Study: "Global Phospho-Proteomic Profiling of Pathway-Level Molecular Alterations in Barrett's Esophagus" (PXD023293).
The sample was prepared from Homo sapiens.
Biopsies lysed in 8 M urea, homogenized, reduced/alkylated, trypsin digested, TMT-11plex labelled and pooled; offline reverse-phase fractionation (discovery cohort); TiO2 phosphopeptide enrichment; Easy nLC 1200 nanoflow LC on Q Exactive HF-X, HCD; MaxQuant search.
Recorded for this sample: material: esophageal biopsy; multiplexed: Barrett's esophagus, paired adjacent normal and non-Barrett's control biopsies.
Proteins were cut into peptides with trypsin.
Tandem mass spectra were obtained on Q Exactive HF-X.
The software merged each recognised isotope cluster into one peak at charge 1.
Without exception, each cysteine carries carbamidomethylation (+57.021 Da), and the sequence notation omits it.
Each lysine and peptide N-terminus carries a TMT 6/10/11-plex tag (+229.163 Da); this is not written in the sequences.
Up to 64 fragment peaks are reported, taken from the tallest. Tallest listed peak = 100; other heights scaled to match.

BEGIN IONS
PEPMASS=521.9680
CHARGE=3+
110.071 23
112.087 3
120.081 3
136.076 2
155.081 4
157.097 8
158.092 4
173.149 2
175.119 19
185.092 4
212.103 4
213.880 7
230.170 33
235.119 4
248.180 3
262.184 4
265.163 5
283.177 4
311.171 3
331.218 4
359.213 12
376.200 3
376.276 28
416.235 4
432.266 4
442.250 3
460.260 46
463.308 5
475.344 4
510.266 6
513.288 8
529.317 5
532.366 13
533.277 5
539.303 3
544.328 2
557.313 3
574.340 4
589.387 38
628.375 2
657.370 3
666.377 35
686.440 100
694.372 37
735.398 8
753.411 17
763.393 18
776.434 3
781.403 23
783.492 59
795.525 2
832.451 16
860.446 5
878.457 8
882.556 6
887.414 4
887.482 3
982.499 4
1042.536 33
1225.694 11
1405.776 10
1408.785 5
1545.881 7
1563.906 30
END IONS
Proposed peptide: ETPHSPPGGVK [0.99]
Modifications: only the fixed ones
Formula: C64[13C]8H116N16[15N]2O20
Share of listed intensity explained: 70%
Cleavages seen: 10 of 10
Source protein: CapZ-interacting protein (RCSD1, Q6JBY9)
Protein's organism: Homo sapiens
Residues whose order the peaks leave open: none
Peak annotations: 110.071 Imm-H, 155.081 internal PG, 157.097 internal GV, 185.092 internal SP, 212.103 internal PGG, 230.170 whole tag, 235.119 internal PH, 311.171 internal PGGV, 331.218 a1, 359.213 b1, 376.276 y1, 432.266 a2, 442.250 b2-H2O, 460.260 b2, 475.344 y2, 529.317 a3, 532.366 y3, 539.303 b3-H2O, 557.313 b3, 589.387 y4, 666.377 a4, 686.440 y5, 694.372 b4, 753.411 a5, 763.393 b5-H2O, 781.403 b5, 783.492 y6, 860.446 b6-H2O, 878.457 b6